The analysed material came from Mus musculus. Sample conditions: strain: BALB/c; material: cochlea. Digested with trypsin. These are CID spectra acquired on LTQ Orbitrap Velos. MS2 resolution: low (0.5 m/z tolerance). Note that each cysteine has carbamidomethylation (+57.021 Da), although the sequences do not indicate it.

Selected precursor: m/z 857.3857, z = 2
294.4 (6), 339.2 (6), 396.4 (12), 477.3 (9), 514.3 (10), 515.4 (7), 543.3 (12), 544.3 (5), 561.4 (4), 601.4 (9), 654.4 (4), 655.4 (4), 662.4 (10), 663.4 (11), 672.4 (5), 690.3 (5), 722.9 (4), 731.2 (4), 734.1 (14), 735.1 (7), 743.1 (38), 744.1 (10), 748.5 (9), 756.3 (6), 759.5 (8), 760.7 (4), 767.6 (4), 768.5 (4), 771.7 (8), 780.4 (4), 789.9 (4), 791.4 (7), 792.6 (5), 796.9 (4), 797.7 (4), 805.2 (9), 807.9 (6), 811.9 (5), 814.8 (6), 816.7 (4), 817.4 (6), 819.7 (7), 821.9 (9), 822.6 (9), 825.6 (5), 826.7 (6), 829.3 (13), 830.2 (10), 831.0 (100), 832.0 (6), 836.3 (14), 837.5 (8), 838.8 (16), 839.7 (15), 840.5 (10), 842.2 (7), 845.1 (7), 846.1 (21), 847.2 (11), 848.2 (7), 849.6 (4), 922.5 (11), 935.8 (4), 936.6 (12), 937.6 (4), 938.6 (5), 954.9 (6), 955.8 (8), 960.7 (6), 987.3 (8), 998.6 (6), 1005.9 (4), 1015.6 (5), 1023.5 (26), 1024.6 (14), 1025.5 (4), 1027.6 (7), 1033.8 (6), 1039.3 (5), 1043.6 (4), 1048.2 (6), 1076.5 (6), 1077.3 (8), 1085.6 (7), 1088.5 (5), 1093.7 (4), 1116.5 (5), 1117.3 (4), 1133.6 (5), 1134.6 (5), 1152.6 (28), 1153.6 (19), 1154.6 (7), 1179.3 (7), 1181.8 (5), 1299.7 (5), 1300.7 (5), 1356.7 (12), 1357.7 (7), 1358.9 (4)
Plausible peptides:
1. EVQGFESSTFSGYFK as its M+1 isotope	high, 90%
Calculated monoisotopic mass: 1711.7730 Da
Explained intensity: 30%
Bond coverage: 9 of 14
Source protein: Gelsolin (Gsn, P13020)
Residues: 146-160
Protein's organism: Mus musculus
Stretches of unproven order: E1-V2, S8-T9, G12-K15
Matched peaks: 743.1 [y13^2], 1152.6 [y10], 1023.5 [y9], 1153.6 [y10 iso1], 1024.6 [y9 iso1], 396.4 [b4-H2O], 1356.7 [y12], 543.3 [b5-H2O], 936.6 [y8], 514.3 [y4], 662.4 [a6], 601.4 [y5], 748.5 [y6], 759.5 [b7-H2O], 1357.7 [y12 iso1], 339.2 [b3-H2O], 1134.6 [y10-H2O], 690.3 [b6], 672.4 [b6-H2O], 1299.7 [y11], 937.6 [y8 iso1], 760.7 [b7-H2O iso1], 561.4 [b5]